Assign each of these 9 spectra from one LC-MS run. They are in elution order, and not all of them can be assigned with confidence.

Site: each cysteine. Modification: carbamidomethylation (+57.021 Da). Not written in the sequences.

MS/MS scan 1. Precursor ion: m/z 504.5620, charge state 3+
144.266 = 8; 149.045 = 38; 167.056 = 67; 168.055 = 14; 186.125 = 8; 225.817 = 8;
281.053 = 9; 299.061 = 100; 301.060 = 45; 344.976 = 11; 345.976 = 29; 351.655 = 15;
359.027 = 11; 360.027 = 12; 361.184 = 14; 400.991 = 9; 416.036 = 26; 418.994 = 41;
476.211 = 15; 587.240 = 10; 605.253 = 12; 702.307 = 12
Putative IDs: no confident match

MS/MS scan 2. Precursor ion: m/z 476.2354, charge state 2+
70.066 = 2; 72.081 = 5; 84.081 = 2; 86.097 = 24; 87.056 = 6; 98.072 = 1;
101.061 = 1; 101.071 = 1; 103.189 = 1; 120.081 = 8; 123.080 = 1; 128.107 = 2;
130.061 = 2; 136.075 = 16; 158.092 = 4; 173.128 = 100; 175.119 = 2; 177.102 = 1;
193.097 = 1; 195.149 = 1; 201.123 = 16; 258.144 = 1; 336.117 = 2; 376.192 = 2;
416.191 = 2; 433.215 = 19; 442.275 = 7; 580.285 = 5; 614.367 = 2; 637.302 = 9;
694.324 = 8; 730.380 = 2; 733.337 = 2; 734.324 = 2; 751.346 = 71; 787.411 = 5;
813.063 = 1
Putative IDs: unassigned

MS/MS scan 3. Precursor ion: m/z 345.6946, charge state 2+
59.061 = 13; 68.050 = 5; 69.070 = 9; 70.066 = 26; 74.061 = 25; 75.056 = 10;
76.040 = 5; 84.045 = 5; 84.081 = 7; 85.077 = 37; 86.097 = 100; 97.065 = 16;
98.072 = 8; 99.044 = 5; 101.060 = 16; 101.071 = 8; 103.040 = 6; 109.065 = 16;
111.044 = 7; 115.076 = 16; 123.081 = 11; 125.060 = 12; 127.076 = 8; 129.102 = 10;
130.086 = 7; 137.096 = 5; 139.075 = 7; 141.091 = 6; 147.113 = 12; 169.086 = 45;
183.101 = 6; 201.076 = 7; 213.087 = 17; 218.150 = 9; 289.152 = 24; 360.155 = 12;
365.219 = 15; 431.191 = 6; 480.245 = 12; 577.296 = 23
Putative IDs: not identified

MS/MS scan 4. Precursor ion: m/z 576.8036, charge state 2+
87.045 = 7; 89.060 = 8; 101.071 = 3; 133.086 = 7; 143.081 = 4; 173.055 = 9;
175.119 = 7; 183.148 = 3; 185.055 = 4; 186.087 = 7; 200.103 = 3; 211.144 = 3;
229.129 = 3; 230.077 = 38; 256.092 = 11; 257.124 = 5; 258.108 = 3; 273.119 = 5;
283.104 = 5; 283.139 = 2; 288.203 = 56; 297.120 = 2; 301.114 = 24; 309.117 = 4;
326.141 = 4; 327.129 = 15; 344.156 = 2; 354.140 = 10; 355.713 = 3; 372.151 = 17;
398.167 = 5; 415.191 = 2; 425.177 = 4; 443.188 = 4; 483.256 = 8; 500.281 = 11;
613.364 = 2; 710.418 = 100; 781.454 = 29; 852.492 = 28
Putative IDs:
1. QEPGQPEVLR (possible, 40%)
2. other (possible, 60%)
Assigned peaks:
87.045 = 7 unknown; 89.060 = 8 unknown; 101.071 = 3 a1; 133.086 = 7 unknown; 143.081 = 4 unknown; 173.055 = 9 unknown;
175.119 = 7 y1; 183.148 = 3 unknown; 185.055 = 4 unknown; 186.087 = 7 unknown; 200.103 = 3 unknown; 211.144 = 3 unknown;
229.129 = 3 unknown; 230.077 = 38 unknown; 256.092 = 11 unknown; 257.124 = 5 unknown; 258.108 = 3 b2; 273.119 = 5 unknown;
283.104 = 5 unknown; 283.139 = 2 unknown; 288.203 = 56 y2; 297.120 = 2 unknown; 301.114 = 24 unknown; 309.117 = 4 unknown;
326.141 = 4 unknown; 327.129 = 15 unknown; 344.156 = 2 unknown; 354.140 = 10 unknown; 355.713 = 3 unknown; 372.151 = 17 unknown;
398.167 = 5 unknown; 415.191 = 2 unknown; 425.177 = 4 unknown; 443.188 = 4 unknown; 483.256 = 8 unknown; 500.281 = 11 unknown;
613.364 = 2 y5; 710.418 = 100 unknown; 781.454 = 29 unknown; 852.492 = 28 unknown

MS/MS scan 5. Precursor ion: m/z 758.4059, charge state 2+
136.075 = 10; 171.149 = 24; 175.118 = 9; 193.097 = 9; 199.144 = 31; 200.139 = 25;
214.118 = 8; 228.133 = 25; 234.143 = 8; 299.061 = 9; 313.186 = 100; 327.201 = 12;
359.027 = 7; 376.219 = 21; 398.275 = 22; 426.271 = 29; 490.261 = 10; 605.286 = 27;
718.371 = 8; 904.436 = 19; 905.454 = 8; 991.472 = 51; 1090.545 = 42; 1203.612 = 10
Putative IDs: no confident match

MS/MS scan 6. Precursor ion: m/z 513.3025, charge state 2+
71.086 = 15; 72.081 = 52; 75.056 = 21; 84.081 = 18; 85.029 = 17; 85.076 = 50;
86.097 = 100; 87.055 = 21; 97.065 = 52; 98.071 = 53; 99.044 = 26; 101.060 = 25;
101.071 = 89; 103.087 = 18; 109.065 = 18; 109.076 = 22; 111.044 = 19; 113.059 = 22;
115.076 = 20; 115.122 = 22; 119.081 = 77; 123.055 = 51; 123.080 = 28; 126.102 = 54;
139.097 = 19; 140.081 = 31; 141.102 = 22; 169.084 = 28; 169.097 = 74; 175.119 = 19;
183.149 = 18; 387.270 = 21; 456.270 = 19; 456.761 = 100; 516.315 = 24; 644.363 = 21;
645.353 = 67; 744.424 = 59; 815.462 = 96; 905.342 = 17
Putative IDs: unknown

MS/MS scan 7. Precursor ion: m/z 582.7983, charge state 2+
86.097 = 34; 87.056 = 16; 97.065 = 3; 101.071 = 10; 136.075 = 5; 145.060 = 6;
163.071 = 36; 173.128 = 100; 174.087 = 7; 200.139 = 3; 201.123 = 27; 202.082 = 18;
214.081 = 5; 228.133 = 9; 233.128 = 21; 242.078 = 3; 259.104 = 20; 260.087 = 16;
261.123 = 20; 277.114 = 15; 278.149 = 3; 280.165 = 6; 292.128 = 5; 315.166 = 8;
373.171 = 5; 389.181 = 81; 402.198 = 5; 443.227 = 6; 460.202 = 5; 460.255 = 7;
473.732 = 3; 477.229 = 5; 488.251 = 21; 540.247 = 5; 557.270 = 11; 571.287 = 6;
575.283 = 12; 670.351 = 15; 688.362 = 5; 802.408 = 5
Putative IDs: unidentified

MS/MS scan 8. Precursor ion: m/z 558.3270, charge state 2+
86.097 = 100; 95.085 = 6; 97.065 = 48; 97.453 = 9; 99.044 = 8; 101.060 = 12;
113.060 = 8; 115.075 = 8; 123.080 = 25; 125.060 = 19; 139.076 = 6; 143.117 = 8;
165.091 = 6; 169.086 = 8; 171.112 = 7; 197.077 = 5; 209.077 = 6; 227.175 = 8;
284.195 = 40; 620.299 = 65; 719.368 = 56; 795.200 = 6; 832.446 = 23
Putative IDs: no confident match

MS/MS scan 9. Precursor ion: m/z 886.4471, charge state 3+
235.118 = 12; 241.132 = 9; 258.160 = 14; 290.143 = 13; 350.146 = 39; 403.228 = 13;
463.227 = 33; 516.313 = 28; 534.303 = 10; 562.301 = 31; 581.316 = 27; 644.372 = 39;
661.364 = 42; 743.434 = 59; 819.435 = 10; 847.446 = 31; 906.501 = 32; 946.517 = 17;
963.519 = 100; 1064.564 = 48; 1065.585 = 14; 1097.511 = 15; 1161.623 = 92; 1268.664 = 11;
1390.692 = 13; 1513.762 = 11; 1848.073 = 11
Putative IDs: no reliable match

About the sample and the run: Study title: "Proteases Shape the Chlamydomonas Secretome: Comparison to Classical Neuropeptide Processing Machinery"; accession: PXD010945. The sample was obtained from Chlamydomonas reinhardtii. The enzyme used for digestion was trypsin. Spectrometer: Orbitrap Fusion.